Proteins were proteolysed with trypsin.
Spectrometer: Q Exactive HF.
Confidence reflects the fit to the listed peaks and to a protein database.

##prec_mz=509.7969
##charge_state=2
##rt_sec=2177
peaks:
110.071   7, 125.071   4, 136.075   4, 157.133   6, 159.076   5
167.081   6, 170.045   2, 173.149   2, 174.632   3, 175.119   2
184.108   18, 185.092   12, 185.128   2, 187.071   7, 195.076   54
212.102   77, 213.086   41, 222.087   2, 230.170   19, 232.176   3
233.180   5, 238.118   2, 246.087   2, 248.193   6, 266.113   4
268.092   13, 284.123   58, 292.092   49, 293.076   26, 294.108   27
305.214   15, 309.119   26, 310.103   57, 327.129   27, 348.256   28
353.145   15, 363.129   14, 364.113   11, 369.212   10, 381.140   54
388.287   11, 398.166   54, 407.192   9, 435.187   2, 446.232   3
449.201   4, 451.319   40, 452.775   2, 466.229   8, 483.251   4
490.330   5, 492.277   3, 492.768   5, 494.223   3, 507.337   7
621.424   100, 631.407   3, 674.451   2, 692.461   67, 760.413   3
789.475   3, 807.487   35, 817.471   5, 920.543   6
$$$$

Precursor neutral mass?
Evaluating 2 × (m/z − 1.00728) gives 1017.579 Da.

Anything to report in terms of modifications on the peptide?
Yes, it has a TMTpro tag on K7.

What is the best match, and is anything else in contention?
NPDAIGK[TMTpro], 0.98

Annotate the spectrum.
157.13 -> int AI-28, 159.08 -> int DA-28, 184.11 -> a2, 185.09 -> int PD-28, 185.13 -> int AI, 187.07 -> int DA, 195.08 -> b2-17, 212.10 -> b2, 213.09 -> int PD, 284.12 -> int PDA, 305.21 -> cleaved tag, 309.12 -> b3-18, 310.10 -> b3-17, 327.13 -> b3, 381.14 -> b4-17, 398.17 -> b4, 451.32 -> y1, 452.78 -> y6^2+, 490.33 -> y2-18, 494.22 -> b5-17, 621.42 -> y3, 674.45 -> y4-18, 692.46 -> y4, 789.48 -> y5-18, 807.49 -> y5

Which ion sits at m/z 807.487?
That's y5 at m/z 807.487, in other words the last 5 residues (DAIGK), charge 1+.

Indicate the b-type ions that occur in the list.
b2, b3 and b4.

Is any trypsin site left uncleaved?
It has none.

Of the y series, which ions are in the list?
y1, y3, y4, y5 and y6.